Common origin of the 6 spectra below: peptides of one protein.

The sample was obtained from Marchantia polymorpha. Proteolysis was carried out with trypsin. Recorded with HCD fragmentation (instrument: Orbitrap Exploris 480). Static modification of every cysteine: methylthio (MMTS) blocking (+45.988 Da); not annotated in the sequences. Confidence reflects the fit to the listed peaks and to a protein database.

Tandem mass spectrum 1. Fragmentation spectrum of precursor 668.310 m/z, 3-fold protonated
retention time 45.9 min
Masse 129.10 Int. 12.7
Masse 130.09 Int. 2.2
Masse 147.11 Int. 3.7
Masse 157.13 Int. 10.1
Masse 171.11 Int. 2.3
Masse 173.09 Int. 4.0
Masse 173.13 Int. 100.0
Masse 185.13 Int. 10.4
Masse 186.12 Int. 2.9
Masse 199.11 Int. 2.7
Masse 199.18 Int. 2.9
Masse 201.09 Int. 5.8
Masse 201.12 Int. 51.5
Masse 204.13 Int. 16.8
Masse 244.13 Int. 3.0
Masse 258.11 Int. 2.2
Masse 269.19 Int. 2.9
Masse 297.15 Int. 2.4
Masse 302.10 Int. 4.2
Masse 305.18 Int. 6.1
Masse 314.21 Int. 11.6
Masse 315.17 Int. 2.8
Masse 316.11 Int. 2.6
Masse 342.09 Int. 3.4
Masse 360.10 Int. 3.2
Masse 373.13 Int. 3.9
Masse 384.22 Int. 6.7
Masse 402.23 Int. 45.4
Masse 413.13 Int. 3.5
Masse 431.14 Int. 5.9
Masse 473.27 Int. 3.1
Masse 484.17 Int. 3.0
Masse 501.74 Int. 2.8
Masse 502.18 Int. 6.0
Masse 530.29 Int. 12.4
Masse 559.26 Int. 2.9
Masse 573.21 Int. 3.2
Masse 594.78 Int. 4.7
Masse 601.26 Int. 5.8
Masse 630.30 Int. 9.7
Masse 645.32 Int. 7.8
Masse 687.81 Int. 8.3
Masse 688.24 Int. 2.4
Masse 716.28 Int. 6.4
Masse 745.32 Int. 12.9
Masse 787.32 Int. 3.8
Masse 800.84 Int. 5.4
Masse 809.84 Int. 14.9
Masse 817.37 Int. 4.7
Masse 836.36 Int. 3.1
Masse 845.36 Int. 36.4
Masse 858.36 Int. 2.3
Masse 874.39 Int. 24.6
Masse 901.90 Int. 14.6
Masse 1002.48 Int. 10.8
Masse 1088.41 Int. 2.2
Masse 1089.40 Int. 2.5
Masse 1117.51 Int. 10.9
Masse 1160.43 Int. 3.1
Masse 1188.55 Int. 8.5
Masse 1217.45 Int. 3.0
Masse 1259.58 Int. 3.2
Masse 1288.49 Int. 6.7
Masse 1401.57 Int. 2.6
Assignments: 173.13 = a2 | 201.12 = b2 | 402.23 = y4 | 845.36 = y18 2+ | 874.39 = y10 | 204.13 = y2 | 809.84 = y17 2+ | 901.90 = y19 2+ | 745.32 = y16 2+ | 129.10 = y1-H2O | 530.29 = y6 | 314.21 = b3 | 1117.51 = y12 | 1002.48 = y11 | 185.13 = IA internal | 157.13 = IA-CO internal | 630.30 = y14 2+ | 1188.55 = y13 | 687.81 = y15 2+ | 645.32 = y7 | 384.22 = y4-H2O | 305.18 = y3 | 431.14 = AEDD internal | 201.09 = AE internal | 800.84 = y17-H2O 2+ | 594.78 = y13 2+ | 817.37 = y9 | 302.10 = DDA internal | 173.09 = AE-CO internal | 373.13 = DDAA internal | 147.11 = y1 | 342.09 = EDD-H2O internal | 1259.58 = y14 | 360.10 = EDD internal | 473.27 = y5 | 836.36 = y18-H2O 2+ | 244.13 = DK internal | 186.12 = y2-H2O | 559.26 = y12 2+ | 501.74 = y11 2+ | 315.17 = ADK internal | 199.11 = PT internal | 316.11 = AED internal | 171.11 = PT-CO internal | 130.09 = y1-NH3 | 258.11 = DAA internal
Assignment: SLIAEDDAADKGGDDGAPTGK 99%

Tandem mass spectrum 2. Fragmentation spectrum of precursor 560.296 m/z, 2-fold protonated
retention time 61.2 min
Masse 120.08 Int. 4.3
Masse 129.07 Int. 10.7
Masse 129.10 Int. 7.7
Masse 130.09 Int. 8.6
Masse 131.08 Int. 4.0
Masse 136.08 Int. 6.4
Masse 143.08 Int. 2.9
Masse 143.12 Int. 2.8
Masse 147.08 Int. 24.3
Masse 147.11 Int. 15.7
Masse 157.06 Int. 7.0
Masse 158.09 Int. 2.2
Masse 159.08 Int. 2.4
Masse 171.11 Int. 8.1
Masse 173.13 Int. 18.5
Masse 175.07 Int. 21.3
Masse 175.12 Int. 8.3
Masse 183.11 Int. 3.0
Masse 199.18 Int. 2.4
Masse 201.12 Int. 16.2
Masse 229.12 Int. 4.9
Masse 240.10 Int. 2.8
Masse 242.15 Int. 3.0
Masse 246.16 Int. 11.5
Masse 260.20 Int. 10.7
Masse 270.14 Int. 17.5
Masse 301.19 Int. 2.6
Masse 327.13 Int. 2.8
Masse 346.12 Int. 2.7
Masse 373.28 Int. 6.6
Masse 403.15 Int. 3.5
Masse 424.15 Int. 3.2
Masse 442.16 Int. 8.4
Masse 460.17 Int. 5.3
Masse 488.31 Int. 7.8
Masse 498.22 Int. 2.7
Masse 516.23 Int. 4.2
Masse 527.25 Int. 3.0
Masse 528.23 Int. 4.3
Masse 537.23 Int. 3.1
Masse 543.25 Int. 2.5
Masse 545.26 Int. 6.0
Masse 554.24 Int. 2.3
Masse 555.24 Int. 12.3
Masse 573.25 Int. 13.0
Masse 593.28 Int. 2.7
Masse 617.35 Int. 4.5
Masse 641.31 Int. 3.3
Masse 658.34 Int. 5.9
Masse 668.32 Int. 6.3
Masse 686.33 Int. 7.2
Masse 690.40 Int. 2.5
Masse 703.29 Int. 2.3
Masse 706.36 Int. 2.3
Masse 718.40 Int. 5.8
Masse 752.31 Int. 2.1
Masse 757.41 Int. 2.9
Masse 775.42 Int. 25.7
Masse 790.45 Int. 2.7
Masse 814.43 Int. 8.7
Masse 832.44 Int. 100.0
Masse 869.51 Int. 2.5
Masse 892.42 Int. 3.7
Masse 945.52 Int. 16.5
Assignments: 832.44 = y8 | 775.42 = y7 | 147.08 = a2 | 175.07 = b2 | 173.13 = SL-CO internal | 270.14 = b3-H2O | 945.52 = y9 | 201.12 = SL internal | 147.11 = y1 | 260.20 = y2 | 814.43 = y8-H2O | 130.09 = y1-NH3 | 171.11 = LG internal | 488.31 = y4 | 129.10 = y1-H2O | 157.06 = b2-H2O | 373.28 = y3 | 718.40 = y6 | 229.12 = DL internal | 617.35 = y5 | 131.08 = GT-CO internal | 403.15 = GTED internal | 183.11 = SL-H2O internal | 757.41 = y7-H2O | 143.12 = LG-CO internal | 346.12 = TED internal | 159.08 = GT internal
Assignment: SSLGGTEDLIK 99%

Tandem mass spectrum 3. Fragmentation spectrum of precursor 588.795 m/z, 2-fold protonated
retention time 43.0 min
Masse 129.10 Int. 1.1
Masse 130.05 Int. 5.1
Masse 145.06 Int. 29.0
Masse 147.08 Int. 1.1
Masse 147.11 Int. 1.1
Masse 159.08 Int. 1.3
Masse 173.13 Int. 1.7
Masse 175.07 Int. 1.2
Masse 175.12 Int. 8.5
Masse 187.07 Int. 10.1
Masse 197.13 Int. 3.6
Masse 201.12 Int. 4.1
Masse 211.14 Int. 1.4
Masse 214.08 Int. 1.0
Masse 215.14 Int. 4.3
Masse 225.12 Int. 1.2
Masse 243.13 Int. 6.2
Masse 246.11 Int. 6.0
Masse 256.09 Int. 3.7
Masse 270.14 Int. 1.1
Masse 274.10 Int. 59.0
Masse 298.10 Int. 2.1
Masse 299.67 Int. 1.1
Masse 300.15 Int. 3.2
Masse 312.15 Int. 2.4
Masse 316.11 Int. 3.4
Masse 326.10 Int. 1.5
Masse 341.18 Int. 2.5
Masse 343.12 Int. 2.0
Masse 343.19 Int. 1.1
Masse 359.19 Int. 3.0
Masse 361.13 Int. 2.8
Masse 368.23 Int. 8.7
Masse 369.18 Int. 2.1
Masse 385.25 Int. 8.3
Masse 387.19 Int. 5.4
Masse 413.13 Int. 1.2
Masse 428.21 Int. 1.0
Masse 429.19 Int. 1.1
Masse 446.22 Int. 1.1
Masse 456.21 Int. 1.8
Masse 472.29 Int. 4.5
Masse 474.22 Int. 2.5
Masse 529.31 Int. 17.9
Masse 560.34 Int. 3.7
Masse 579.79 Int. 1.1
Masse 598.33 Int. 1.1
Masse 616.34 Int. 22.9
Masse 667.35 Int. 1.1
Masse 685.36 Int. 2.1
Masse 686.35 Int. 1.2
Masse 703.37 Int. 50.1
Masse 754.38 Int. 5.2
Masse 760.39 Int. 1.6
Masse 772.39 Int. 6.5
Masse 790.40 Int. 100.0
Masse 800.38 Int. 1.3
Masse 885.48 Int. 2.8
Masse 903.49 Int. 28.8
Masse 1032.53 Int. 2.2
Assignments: 790.40 = y8 | 274.10 = b3 | 703.37 = y7 | 145.06 = b2 | 903.49 = y9 | 616.34 = y6 | 529.31 = y5 | 187.07 = GE internal | 368.23 = y3-NH3 | 175.12 = y1 | 385.25 = y3 | 772.39 = y8-H2O | 243.13 = EL internal | 246.11 = a3 | 387.19 = b4 | 472.29 = y4 | 215.14 = EL-CO internal | 201.12 = LS internal | 256.09 = b3-H2O | 300.15 = GEL internal | 359.19 = a4 | 885.48 = y9-H2O | 474.22 = b5 | 1032.53 = y10 | 369.18 = b4-H2O | 685.36 = y7-H2O | 456.21 = b5-H2O | 173.13 = LS-CO internal | 211.14 = PL internal | 159.08 = GE-CO internal | 686.35 = y7-NH3 | 225.12 = EL-H2O internal | 175.07 = SS internal | 299.67 = y6-H2O 2+ | 446.22 = a5 | 343.19 = y7-H2O 2+ | 579.79 = p-H2O 2+ | 598.33 = y6-H2O | 147.08 = SS-CO internal
Assignment: SGELSSSGSPLR 99%

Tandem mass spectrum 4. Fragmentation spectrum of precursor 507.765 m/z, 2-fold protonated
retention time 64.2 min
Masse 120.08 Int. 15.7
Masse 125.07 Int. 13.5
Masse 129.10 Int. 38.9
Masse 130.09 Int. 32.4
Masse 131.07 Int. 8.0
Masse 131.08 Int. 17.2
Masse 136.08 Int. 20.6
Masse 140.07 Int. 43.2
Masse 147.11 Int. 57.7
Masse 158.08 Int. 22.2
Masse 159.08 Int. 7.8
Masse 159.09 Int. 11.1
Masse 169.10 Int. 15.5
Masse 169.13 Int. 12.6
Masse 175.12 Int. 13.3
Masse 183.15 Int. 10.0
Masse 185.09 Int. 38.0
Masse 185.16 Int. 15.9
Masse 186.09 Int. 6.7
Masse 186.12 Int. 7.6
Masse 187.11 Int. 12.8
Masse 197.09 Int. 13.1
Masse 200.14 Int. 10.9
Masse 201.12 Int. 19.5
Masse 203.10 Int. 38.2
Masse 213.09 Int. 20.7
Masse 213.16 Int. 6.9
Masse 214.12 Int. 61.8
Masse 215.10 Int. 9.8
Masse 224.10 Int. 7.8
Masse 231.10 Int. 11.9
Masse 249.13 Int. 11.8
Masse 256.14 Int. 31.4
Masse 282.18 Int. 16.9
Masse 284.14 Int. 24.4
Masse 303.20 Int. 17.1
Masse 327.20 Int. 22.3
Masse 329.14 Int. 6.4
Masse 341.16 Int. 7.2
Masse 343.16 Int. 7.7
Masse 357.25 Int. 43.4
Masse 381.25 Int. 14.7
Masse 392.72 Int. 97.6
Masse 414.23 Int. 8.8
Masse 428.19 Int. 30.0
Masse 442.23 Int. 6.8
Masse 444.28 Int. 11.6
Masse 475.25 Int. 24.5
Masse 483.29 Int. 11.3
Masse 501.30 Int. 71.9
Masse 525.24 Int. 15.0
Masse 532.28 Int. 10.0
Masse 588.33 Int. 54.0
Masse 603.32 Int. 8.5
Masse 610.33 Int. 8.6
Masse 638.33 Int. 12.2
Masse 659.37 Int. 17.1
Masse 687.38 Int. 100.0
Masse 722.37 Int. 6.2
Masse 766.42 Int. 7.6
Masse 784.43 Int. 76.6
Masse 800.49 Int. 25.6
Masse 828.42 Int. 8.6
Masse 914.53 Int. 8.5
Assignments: 687.38 = y6 | 392.72 = y7 2+ | 784.43 = y7 | 501.30 = y5 | 147.11 = y1 | 357.25 = y3 | 129.10 = y1-H2O | 203.10 = a2 | 185.09 = SP internal | 130.09 = y1-NH3 | 256.14 = PW-CO internal | 428.19 = PWGS internal | 284.14 = PW internal | 213.09 = b2-H2O | 525.24 = PWGSP internal | 638.33 = PWGSPI internal | 231.10 = b2 | 444.28 = y4 | 483.29 = y5-H2O | 159.09 = Imm-W | 766.42 = y7-H2O | 341.16 = PWG internal
Assignment: ETPWGSPIK 99%

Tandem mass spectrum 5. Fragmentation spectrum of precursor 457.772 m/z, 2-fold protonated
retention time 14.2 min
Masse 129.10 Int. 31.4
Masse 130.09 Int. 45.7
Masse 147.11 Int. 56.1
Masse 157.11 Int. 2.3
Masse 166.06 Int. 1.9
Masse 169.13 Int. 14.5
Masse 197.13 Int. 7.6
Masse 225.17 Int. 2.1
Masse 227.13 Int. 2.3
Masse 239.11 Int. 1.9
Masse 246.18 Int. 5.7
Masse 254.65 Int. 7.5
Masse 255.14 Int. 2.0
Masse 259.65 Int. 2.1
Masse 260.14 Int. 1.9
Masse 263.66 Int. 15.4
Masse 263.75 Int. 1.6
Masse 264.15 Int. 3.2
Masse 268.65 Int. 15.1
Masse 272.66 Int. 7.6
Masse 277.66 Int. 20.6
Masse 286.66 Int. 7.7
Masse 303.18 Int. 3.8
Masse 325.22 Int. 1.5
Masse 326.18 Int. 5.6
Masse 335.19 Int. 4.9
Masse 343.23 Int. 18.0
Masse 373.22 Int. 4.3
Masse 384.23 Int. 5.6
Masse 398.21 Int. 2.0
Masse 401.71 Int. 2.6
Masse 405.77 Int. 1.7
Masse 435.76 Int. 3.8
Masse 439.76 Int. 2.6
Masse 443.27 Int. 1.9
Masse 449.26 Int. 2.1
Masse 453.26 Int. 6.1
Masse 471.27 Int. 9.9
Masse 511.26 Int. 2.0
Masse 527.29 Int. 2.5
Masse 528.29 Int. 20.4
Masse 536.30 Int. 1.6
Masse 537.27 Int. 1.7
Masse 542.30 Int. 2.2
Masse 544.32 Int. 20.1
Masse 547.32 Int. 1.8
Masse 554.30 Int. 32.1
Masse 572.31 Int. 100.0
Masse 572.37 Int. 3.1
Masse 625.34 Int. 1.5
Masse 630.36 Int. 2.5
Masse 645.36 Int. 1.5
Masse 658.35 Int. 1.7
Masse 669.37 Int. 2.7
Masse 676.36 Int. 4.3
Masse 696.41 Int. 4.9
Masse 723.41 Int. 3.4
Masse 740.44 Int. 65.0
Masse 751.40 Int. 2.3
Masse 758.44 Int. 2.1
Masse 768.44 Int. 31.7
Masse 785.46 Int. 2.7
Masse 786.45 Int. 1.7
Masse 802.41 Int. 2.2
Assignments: 572.31 = b5 | 740.44 = a7 | 147.11 = y1 | 130.09 = y1-NH3 | 554.30 = b5-H2O | 768.44 = b7 | 129.10 = y1-H2O | 277.66 = b5-H2O 2+ | 544.32 = a5 | 343.23 = y3 | 169.13 = PV-CO internal | 471.27 = b4 | 286.66 = b5 2+ | 197.13 = PV internal | 453.26 = b4-H2O | 246.18 = y2 | 384.23 = b3 | 326.18 = b6-H2O 2+ | 335.19 = b6 2+ | 669.37 = b6 | 751.40 = b7-NH3 | 227.13 = b4-H2O 2+ | 758.44 = y7 | 449.26 = p-NH3 2+ | 443.27 = a4 | 645.36 = y6 | 325.22 = y3-H2O
Assignment: RINSTPVK 99%

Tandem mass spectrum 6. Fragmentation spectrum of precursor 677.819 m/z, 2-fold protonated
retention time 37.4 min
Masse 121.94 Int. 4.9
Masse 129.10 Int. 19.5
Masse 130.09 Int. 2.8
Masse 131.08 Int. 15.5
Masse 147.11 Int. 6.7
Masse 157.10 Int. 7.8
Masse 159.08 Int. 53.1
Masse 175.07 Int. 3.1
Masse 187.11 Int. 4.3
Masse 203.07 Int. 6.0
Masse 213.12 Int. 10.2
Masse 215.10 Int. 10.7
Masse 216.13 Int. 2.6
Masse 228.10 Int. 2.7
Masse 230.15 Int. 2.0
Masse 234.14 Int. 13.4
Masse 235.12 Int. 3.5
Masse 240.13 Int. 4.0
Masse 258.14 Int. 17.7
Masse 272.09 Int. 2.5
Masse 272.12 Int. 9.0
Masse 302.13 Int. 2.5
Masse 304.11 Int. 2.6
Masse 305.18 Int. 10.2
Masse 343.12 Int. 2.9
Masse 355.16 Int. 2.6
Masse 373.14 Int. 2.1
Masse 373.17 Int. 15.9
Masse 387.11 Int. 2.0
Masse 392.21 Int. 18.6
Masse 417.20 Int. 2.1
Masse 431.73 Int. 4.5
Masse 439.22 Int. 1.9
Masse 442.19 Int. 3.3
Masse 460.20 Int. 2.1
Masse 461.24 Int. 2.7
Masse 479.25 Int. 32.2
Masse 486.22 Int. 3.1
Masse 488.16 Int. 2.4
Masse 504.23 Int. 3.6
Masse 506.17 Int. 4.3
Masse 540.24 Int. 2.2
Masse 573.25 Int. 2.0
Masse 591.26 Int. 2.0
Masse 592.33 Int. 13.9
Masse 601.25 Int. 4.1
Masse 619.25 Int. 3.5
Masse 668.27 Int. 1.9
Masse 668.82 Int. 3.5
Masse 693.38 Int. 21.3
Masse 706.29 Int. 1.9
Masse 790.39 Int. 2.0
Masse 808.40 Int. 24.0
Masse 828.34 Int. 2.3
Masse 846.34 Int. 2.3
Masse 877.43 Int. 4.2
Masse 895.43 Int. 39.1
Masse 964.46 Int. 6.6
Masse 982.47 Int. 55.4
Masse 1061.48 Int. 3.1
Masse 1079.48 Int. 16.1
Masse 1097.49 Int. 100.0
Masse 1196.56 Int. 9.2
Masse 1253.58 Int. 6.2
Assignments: 1097.49 = y11 | 982.47 = y10 | 159.08 = b2 | 895.43 = y9 | 479.25 = y5 | 808.40 = y8 | 693.38 = y7 | 129.10 = y1-H2O | 392.21 = y4 | 258.14 = b3 | 1079.48 = y11-H2O | 373.17 = b4 | 131.08 = a2 | 592.33 = y6 | 234.14 = y2 | 215.10 = VD internal | 305.18 = y3 | 1196.56 = y12 | 272.12 = GVD internal | 157.10 = GV internal | 147.11 = y1 | 964.46 = y10-H2O | 1253.58 = y13 | 203.07 = DS internal | 187.11 = VD-CO internal | 877.43 = y9-H2O | 240.13 = b3-H2O | 442.19 = b5-H2O | 175.07 = SS internal | 130.09 = y1-NH3 | 461.24 = y5-H2O | 216.13 = y2-H2O | 355.16 = b4-H2O | 304.11 = SDT internal | 302.13 = VDS internal | 540.24 = y11-H2O 2+ | 417.20 = SDTL internal | 460.20 = b5 | 790.39 = y8-H2O | 230.15 = a3 | 439.22 = y9-H2O 2+
Assignment: TGVDSSDTLSSASK 99%

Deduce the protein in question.
C2H2-type domain-containing protein (AXG93_2294s1380, A0A176WEI8).

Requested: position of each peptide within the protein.
SSLGGTEDLIK (72-82), ETPWGSPIK (352-360), RINSTPVK (382-389), SGELSSSGSPLR (449-460), TGVDSSDTLSSASK (903-916), SLIAEDDAADKGGDDGAPTGK (1081-1101).

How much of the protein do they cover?
They account for 75 of the protein's 1153 residues (7%).